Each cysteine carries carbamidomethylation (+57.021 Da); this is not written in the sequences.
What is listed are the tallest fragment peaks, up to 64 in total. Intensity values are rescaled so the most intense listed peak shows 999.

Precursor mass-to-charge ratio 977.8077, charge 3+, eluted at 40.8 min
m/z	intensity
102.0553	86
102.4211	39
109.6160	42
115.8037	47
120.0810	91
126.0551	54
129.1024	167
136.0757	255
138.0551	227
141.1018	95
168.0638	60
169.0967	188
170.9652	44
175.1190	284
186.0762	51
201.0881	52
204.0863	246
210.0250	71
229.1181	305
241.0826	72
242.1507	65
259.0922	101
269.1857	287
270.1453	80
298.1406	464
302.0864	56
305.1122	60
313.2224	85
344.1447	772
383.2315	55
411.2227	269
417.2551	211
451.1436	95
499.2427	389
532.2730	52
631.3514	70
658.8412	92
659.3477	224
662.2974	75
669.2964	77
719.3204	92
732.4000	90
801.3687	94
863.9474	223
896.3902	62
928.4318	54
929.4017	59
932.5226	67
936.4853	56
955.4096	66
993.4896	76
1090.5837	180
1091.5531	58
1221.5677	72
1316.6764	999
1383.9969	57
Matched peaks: 1316.6764 = y12, 344.1447 = internal IDD, 298.1406 = internal EPA, 499.2427 = b4, 269.1857 = b2, 175.1190 = y1, 411.2227 = internal PAEL, 136.0757 = imm Y, 863.9474 = y16(2+), 417.2551 = y3, 1090.5837 = y10, 451.1436 = internal DDYG, 719.3204 = b6, 658.8412 = y12(2+), 732.4000 = y6, 102.0553 = imm E, 662.2974 = b5, 631.3514 = y5, 932.5226 = y8
Candidate: (+42.01)-LIDDYGVEEEPAELPEGTSLTVDNKR
Probability: 90%
Chemical formula: C126H199N31O49 | Calculated monoisotopic mass: 2930.4033 Da | Precursor error: -0.7 ppm | Protein match: Transcriptional activator protein Pur-alpha (PURA, Q00577) | Protein positions: 205-230 | Organism: Homo sapiens | Residues whose order the peaks leave open: L1-I2, V7-E10, P11-L14, P15-E16, G17-T18, S19-L20, V22-D23, N24-K25

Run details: Sample: Homo sapiens. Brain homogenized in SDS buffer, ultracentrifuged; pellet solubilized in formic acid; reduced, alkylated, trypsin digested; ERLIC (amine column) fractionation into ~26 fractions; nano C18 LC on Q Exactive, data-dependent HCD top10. Recorded for this sample: run type: fraction series; material: post-mortem brain tissue; clinical group: dementia; fraction: ERLIC fraction 17. Proteins were digested with trypsin. The peptide ions were fragmented by HCD.